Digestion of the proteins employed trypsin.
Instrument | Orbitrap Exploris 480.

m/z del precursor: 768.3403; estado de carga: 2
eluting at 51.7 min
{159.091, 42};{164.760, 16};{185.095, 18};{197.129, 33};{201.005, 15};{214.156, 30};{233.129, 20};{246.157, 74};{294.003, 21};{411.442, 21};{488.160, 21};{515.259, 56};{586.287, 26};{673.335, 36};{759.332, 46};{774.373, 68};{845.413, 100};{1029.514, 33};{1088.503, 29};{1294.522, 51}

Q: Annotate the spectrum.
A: {"y9": 845.41, "y2": 246.16, "y8": 774.37, "y5": 515.26, "y13": 1294.52, "p-H2O²⁺": 759.33, "imm. W": 159.09, "y7": 673.34, "a2": 214.16, "y11": 1088.50, "y6": 586.29, "b5-NH3": 488.16}

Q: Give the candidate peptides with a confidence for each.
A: QLGC(mmts)GWATSAPGN(deam)AR
Conf.: 99%

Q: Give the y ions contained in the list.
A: y2, y5, y6, y7, y8, y9, y11 and y13.

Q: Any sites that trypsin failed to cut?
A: It has none.

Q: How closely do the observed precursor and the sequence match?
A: Computed m/z 768.3401, giving +0.2 ppm error.